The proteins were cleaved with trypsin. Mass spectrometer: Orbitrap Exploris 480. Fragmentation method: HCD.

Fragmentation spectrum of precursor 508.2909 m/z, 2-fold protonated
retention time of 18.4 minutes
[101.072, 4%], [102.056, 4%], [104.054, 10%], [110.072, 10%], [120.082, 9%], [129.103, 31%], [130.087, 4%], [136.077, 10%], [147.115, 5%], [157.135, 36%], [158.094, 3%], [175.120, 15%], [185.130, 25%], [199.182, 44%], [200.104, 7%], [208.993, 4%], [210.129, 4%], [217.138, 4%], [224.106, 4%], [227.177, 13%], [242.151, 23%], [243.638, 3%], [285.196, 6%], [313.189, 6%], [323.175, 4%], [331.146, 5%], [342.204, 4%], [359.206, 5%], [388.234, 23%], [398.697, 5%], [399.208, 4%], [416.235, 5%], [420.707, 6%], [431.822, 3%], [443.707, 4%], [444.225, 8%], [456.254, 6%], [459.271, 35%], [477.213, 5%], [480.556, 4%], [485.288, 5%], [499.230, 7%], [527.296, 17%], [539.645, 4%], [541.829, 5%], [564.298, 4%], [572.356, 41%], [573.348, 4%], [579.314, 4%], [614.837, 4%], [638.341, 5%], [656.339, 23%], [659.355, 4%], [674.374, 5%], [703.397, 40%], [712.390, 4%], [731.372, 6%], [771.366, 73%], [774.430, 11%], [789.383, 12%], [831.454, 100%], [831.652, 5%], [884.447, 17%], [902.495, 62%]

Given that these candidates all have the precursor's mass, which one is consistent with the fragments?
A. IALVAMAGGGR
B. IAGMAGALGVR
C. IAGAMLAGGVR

Answer: C, IAGAMLAGGVR.

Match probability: 99%
Fragment assignments: y1 = 175.120 | y4 = 388.234 | y5 = 459.271 | y6 = 572.356 | y7 = 703.397 | y8 = 774.430 | y9 = 831.454 | y9++ = 416.235 | y10 = 902.495 | b2 = 185.130 | b3 = 242.151 | b4 = 313.189 | y1-NH3 = 158.094 | a2 = 157.135 | a4 = 285.196 | int. AGA = 200.104 | int. AGAM = 331.146 | immonium M = 104.054